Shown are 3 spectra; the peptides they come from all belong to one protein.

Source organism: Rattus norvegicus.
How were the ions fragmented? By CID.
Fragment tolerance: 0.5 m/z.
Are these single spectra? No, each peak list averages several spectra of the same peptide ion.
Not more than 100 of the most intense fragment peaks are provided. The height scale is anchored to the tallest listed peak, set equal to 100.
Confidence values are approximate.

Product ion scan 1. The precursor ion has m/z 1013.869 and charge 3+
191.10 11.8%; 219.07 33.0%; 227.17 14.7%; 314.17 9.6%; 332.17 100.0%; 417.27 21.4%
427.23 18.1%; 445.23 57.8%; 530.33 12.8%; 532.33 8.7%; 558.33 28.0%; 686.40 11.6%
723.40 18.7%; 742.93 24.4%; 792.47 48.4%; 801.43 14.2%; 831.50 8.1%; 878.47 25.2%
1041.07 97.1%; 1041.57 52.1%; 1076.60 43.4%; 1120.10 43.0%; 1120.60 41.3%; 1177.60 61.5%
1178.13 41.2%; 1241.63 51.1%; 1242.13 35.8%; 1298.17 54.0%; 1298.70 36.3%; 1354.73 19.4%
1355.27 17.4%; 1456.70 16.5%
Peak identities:
ion	m/z
y6	723.40
y10^2+	532.33
y14^2+	742.93
y15^2+	792.47
y20^2+	1041.07
y21^2+	1076.60
y22^2+	1120.10
y23^2+	1177.60
y24^2+	1241.63
y25^2+	1298.17
y26^2+	1354.73
b2	219.07
b3	332.17
b4	445.23
b5	558.33
b6	686.40
b7	801.43
b14	1456.70
y2-NH3	227.17
b3-H2O	314.17
b4-H2O	427.23
a2	191.10
a4	417.27
a5	530.33
y17^2+ or y8-NH3	878.47
Top candidate: SMIILQDSAPEVGDVPRPAPAATPPERPK [99%]

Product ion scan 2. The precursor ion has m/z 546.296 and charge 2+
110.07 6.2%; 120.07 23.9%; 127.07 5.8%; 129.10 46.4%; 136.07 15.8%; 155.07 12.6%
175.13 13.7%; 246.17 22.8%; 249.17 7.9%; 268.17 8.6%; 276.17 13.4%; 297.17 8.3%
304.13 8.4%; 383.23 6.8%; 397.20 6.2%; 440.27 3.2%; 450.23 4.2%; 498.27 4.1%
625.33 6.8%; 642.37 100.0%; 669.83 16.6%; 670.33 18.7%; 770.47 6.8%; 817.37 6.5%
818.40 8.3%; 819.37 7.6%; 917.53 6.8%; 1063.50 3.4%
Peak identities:
ion	m/z
y2	246.17
y6	642.37
y7	770.47
b4	450.23
y6-NH3	625.33
b3-H2O	304.13
a8	818.40
y1 or b2	175.13
imm(F)	120.07
Top candidate: SSFKPGLEAR [99%]

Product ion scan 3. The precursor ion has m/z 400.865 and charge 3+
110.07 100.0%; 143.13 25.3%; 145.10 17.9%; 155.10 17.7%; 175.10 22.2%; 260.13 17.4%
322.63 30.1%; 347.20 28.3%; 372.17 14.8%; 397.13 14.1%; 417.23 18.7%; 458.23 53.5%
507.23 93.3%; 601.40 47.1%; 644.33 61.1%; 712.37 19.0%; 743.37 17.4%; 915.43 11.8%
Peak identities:
ion	m/z
y1	175.10
y3	347.20
y4	507.23
y5	644.33
y5^2+	322.63
y6	743.37
y6^2+	372.17
y8	915.43
b2-H2O	155.10
a2	145.10
b5 or y8^2+	458.23
imm(H)	110.07
Top candidate: DGLTAVHC(cam)ATR [99%]

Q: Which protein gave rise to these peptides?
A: SH3 and multiple ankyrin repeat domains protein 3 (Shank3, Q9JLU4).